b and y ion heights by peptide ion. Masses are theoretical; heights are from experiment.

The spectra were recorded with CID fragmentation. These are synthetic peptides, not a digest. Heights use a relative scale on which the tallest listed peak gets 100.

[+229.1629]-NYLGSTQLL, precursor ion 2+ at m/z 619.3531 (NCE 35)
245.186 [25] "y2"; 344.213 [8] "b1"; 373.245 [8] "y3"; 474.292 [17] "y4"; 507.276 [33] "b2"
561.324 [8] "y5"; 731.430 [8] "y7"; 764.414 [33] "b5"; 865.462 [17] "b6"; 993.520 [100] "b7"

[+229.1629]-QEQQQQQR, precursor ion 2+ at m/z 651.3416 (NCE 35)
303.178 [8] "y2"; 358.229 [70] "b1"; 408.210 [2] "y6++"; 431.236 [15] "y3"; 487.271 [100] "b2"
559.295 [19] "y4"; 615.330 [55] "b3"; 687.353 [34] "y5"; 743.389 [69] "b4"; 815.412 [93] "y6"
871.447 [70] "b5"; 944.454 [54] "y7"; 999.506 [50] "b6"; 1127.564 [48] "b7"

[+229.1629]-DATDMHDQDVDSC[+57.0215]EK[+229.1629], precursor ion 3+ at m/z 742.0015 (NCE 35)
333.178 [2] "y3++"; 345.197 [4] "b1"; 376.276 [23] "y1"; 450.708 [3] "b6++"; 505.318 [25] "y2"
508.221 [40] "b7++"; 517.282 [6] "b3"; 572.251 [21] "b8++"; 605.285 [2] "y8++"; 629.764 [100] "b9++"
632.309 [53] "b4"; 662.798 [10] "y9++"; 665.349 [35] "y3"; 679.298 [77] "b10++"; 752.381 [40] "y4"
763.349 [7] "b5"; 780.328 [25] "b12++"; 796.848 [28] "y11++"; 860.343 [19] "b13++"; 867.408 [68] "y5"
900.408 [8] "b6"; 924.864 [20] "b14++"; 940.404 [6] "y14++"; 966.476 [11] "y6"; 1015.435 [6] "b7"
1081.503 [17] "y7"; 1209.562 [2] "y8"; 1258.521 [1] "b9"; 1324.589 [2] "y9"; 1472.616 [1] "b11"

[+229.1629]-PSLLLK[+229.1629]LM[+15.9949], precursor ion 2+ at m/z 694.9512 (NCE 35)
279.137 [1] "y2"; 414.255 [6] "b2"; 431.785 [2] "y5++"; 488.327 [2] "y6++"; 527.339 [13] "b3"
531.843 [2] "y7++"; 555.886 [52] "b6++"; 612.428 [100] "b7++"; 636.395 [22] "y3"; 640.423 [32] "b4"
749.479 [9] "y4"; 753.507 [13] "b5"; 862.563 [9] "y5"; 975.647 [3] "y6"; 1062.679 [4] "y7"
1110.765 [1] "b6"; 1223.849 [1] "b7"

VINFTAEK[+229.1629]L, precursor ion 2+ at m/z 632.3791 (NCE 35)
327.203 [3] "b3"; 474.271 [6] "b4"; 489.360 [10] "y2"; 526.303 [10] "y7++"; 566.832 [100] "b8++"
575.319 [59] "b5"; 582.845 [4] "y8++"; 646.356 [4] "b6"; 689.440 [13] "y4"; 775.398 [5] "b7"
790.487 [14] "y5"; 937.556 [4] "y6"; 1051.599 [3] "y7"

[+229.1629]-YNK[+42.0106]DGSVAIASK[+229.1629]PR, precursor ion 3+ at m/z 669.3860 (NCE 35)
272.172 [10] "y2"; 315.218 [2] "y3++"; 339.195 [6] "b3++"; 358.734 [1] "y4++"; 393.234 [8] "b1"
394.253 [4] "y5++"; 396.708 [6] "b4++"; 425.219 [7] "b5++"; 450.795 [16] "y6++"; 468.735 [6] "b6++"
486.314 [17] "y7++"; 507.276 [6] "b2"; 518.269 [4] "b7++"; 535.848 [8] "y8++"; 553.788 [6] "b8++"
579.364 [6] "y9++"; 607.875 [100] "y10++"; 610.330 [4] "b9++"; 629.430 [11] "y3"; 677.382 [7] "b3"
716.462 [22] "y4"; 750.441 [7] "y12++"; 787.499 [44] "y5"; 792.409 [60] "b4"; 807.462 [22] "y13++"
849.430 [12] "b5"; 867.993 [30] "b12++"; 900.583 [24] "y6"; 916.520 [17] "b13++"; 936.462 [19] "b6"
971.620 [25] "y7"; 1035.531 [9] "b7"; 1070.688 [3] "y8"; 1106.568 [16] "b8"; 1157.720 [1] "y9"
1214.742 [7] "y10"; 1219.652 [3] "b9"; 1290.689 [2] "b10"; 1329.769 [1] "y11"

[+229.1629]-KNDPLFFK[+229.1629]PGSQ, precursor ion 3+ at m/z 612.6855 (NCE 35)
373.224 [1] "y5++"; 388.183 [28] "y4"; 399.240 [1] "b5++"; 446.758 [1] "y6++"; 472.308 [5] "b2"
520.292 [3] "y7++"; 546.308 [9] "b7++"; 587.335 [1] "b3"; 724.937 [100] "b8++"; 745.441 [4] "y5"
797.472 [2] "b5"; 801.974 [2] "b10++"; 845.490 [2] "b11++"; 892.509 [3] "y6"

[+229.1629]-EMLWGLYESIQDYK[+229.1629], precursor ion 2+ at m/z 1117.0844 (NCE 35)
359.213 [20] "b1"; 376.276 [22] "y1"; 490.253 [37] "b2"; 539.339 [100] "y2"; 603.337 [57] "b3"
637.827 [3] "y8++"; 654.366 [16] "y3"; 694.369 [2] "y9++"; 782.425 [24] "y4"; 789.417 [36] "b4"
815.919 [2] "y11++"; 846.438 [44] "b5"; 872.461 [4] "y12++"; 895.509 [19] "y5"; 937.982 [4] "y13++"
959.522 [48] "b6"; 982.541 [40] "y6"; 1122.586 [7] "b7"; 1251.628 [22] "b8"; 1274.647 [33] "y8"
1338.660 [14] "b9"; 1387.731 [8] "y9"; 1444.752 [35] "y10"; 1451.744 [4] "b10"; 1579.803 [14] "b11"
1630.831 [12] "y11"; 1694.830 [17] "b12"; 1743.916 [4] "y12"; 1874.956 [2] "y13"

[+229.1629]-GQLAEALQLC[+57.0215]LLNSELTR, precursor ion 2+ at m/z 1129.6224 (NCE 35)
389.251 [8] "y3"; 415.250 [35] "b2"; 518.293 [4] "y4"; 528.334 [40] "b3"; 553.287 [1] "y9++"
599.371 [56] "b4"; 605.325 [12] "y5"; 719.368 [25] "y6"; 728.414 [100] "b5"; 730.401 [3] "y12++"
765.919 [1] "y13++"; 799.451 [92] "b6"; 830.440 [1] "y14++"; 832.452 [20] "y7"; 865.959 [2] "y15++"
912.535 [71] "b7"; 945.536 [25] "y8"; 986.530 [5] "y17++"; 1040.594 [87] "b8"; 1105.567 [67] "y9"
1153.678 [34] "b9"; 1218.651 [61] "y10"; 1313.708 [21] "b10"; 1346.710 [62] "y11"; 1426.793 [15] "b11"
1459.794 [46] "y12"; 1530.831 [76] "y13"; 1539.877 [24] "b12"; 1653.920 [7] "b13"; 1659.873 [37] "y14"
1730.911 [34] "y15"; 1740.952 [4] "b14"; 1843.995 [14] "y16"; 1869.994 [8] "b15"; 1972.053 [1] "y17"
1983.078 [1] "b16"

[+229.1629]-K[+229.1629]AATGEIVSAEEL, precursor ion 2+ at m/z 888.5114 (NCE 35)
508.811 [36] "b6++"; 548.256 [1] "y5"; 565.353 [43] "b7++"; 587.428 [4] "b1"; 614.887 [39] "b8++"
647.325 [1] "y6"; 658.465 [37] "b2"; 693.922 [10] "b10++"; 729.502 [4] "b3"; 758.443 [89] "b11++"
760.409 [1] "y7"; 822.964 [100] "b12++"; 830.550 [4] "b4"; 1016.614 [11] "b6"; 1129.698 [14] "b7"
1228.767 [19] "b8"; 1315.799 [4] "b9"; 1386.836 [3] "b10"; 1515.878 [2] "b11"

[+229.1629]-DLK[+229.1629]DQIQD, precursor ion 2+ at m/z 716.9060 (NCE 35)
262.103 [2] "y2"; 345.197 [15] "b1"; 458.281 [6] "b2"; 465.787 [70] "b4++"; 488.269 [1] "y6++"
503.246 [4] "y4"; 529.816 [41] "b5++"; 544.811 [1] "y7++"; 586.358 [54] "b6++"; 618.273 [4] "y5"
650.387 [100] "b7++"; 815.539 [3] "b3"; 930.566 [22] "b4"; 975.531 [3] "y6"; 1058.625 [4] "b5"
1088.615 [13] "y7"; 1171.709 [5] "b6"